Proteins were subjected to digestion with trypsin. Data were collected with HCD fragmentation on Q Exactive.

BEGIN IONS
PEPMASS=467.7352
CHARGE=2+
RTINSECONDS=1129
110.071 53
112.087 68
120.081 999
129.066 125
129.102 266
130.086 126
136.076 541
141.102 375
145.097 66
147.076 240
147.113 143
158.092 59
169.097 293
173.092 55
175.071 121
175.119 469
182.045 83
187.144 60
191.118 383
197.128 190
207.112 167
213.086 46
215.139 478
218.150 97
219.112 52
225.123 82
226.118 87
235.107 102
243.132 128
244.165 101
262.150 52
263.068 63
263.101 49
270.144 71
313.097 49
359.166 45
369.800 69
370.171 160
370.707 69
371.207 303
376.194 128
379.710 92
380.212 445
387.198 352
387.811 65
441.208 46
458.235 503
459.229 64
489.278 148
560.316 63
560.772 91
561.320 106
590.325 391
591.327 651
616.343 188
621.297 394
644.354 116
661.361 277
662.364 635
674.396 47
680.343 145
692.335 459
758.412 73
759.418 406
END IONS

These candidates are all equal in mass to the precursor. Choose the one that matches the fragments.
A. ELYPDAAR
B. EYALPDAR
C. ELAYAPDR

C
The number of matched b and y ions is 3 for A, 2 for B and 6 for C.

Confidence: near certain
Peak identities:
imm(R-NH3)	112.087
imm(Y)	136.076
y1-NH3+	158.092
y1+	175.119
a2+	215.139
b2-H2O+	225.123
b2+	243.132
y3-NH3+	370.171
y3+	387.198
y4-NH3+	441.208
y4+	458.235
y5+	621.297
y6+	692.335